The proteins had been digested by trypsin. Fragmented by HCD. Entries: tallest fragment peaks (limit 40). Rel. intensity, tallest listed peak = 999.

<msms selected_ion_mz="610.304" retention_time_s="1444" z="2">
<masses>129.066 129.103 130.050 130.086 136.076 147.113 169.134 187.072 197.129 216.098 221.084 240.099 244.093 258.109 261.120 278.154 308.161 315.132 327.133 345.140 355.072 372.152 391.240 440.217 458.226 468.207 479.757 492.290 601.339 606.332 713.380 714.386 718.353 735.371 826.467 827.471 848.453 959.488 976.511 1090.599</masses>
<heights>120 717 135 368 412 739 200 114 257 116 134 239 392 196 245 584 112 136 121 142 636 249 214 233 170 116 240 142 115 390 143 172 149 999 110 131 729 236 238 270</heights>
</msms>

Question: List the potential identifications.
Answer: GGEQIENTLMK
Est. probability: 0.99
Competing matches: none in contention

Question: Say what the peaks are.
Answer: 129.103 -> y_1-H2O; 130.086 -> y_1-NH3; 147.113 -> y_1; 187.072 -> internal GE; 216.098 -> a_3; 240.099 -> internal EQ-H2O; 244.093 -> b_3; 258.109 -> internal EQ; 278.154 -> y_2; 315.132 -> internal GEQ; 327.133 -> internal ENT-H2O; 345.140 -> internal ENT; 372.152 -> b_4; 391.240 -> y_3; 458.226 -> internal IENT; 468.207 -> b_5-NH3; 479.757 -> y_8-H2O²⁺; 492.290 -> y_4; 606.332 -> y_5; 718.353 -> y_6-NH3; 735.371 -> y_6; 848.453 -> y_7; 959.488 -> y_8-NH3; 976.511 -> y_8

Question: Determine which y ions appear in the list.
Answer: y1, y2, y3, y4, y5, y6, y7 and y8.

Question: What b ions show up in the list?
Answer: b3 and b4.

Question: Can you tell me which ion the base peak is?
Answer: Assignment for m/z 735.371: y_6, i.e. the last 6 residues (ENTLMK), charge 1+.

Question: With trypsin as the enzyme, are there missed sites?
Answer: None present.